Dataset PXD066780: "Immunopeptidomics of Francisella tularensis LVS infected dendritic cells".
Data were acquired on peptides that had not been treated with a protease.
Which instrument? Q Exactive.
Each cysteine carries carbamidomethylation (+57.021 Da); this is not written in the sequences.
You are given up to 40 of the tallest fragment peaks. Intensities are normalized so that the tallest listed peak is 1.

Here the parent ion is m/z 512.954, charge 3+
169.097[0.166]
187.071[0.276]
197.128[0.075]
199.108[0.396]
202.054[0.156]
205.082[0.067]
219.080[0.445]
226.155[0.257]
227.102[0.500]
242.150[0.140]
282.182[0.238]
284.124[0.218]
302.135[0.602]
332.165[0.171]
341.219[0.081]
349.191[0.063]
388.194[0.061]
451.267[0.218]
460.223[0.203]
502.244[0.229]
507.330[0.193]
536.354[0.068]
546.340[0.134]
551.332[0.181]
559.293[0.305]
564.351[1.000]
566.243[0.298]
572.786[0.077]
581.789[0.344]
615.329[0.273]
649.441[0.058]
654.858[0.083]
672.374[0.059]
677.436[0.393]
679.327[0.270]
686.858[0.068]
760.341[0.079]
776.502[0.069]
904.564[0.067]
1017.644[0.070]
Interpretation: AM[Oxidation]LQVLGPKPALPEG, very high, 99%
Modified residues: oxidation on M2 | Formula: C69H117N17O20S | Explained intensity: 33% | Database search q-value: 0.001 | Stretches of unproven order: A1-M2, G7-L12, E14-G15
Fragment matches:
205.082  y2
302.135  y3
219.080  b2
332.165  b3
460.223  b4
559.293  b5
672.374  b6
187.071  y2-H2O
284.124  y3-H2O
282.182  int. PAL
341.219  int. LQV
507.330  int. PKPAL